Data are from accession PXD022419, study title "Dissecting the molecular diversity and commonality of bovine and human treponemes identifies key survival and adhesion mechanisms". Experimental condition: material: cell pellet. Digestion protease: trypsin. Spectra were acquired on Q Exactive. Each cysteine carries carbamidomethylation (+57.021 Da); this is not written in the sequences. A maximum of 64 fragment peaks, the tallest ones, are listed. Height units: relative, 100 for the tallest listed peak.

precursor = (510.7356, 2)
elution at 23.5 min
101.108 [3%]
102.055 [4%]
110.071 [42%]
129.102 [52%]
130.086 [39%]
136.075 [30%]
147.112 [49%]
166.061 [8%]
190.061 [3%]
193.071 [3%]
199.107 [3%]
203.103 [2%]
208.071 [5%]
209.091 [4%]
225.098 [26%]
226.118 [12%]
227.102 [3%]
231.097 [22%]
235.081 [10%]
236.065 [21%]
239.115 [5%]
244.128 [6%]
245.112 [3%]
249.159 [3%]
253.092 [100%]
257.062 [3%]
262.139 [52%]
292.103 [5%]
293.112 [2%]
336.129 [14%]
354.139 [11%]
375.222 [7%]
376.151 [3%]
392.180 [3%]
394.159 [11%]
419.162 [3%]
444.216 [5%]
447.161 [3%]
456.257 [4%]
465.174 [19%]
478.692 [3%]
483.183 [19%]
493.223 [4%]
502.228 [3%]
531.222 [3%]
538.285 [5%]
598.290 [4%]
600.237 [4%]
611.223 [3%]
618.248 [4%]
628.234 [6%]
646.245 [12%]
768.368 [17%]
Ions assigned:
- 147.112: y1
- 262.139: y2
- 375.222: y3
- 538.285: y4
- 768.368: y6
- 253.092: b2
- 354.139: b3
- 483.183: b4
- 646.245: b5
- 129.102: y1-H2O
- 130.086: y1-NH3
- 244.128: y2-H2O
- 245.112: y2-NH3
- 444.216: y7-H2O 2+
- 235.081: b2-H2O
- 336.129: b3-H2O
- 465.174: b4-H2O
- 628.234: b5-H2O
- 225.098: a2
- 618.248: a5
- 203.103: int TE-CO
- 231.097: int TE
- 239.115: int HT
- 293.112: int EY
- 376.151: int TEY-H2O
- 392.180: int YID
- 394.159: int TEY
- 101.108: imm. K
- 102.055: imm. E
- 110.071: imm. H
- 136.075: imm. Y
Best candidate: DHTEYIDK
P(correct): 99%
Calculated monoisotopic mass: 1019.4560 Da
Explained intensity: 84%
Bond coverage: 6 of 7
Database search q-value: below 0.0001
Residues whose order the peaks leave open: D1-H2